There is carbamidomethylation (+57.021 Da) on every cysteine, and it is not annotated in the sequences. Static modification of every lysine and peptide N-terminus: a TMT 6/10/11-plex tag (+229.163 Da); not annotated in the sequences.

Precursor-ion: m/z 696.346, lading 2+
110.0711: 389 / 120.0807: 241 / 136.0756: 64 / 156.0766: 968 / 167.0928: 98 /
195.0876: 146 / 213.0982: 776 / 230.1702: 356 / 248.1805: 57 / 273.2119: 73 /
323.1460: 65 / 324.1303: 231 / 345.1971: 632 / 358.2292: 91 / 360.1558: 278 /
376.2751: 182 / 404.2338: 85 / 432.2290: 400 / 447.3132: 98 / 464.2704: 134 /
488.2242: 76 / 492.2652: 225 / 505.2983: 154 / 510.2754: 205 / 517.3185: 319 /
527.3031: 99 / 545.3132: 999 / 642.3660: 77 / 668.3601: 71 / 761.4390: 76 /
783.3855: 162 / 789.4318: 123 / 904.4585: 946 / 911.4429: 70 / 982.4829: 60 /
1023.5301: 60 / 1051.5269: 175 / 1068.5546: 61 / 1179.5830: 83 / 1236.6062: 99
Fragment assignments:
ion	m/z
imm H	110.07
imm F	120.08
y1	156.08
y2-H2O	195.09
y2	213.10
whole tag	230.17
y3-H2O	323.15
y3-NH3	324.13
b1	345.20
int PFD	360.16
a2	404.23
b2	432.23
y4	488.22
a3	517.32
b3-H2O	527.30
b3	545.31
b4	642.37
a5	761.44
b5	789.43
b6	904.46
a7	1023.53
b7	1051.53
b8	1179.58
b9	1236.61
Interpretation: DSLPFDFQGH, probability 90%
Theoretical neutral mass: 1390.6720 Da | Intensity explained: 81% | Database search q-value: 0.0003 | Neutral mass: 1390.677 Da

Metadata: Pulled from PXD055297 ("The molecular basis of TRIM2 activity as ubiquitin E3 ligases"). Species listed for the study: Homo sapiens and Mus musculus. Proteins were digested with trypsin. Fragmentation was done with HCD.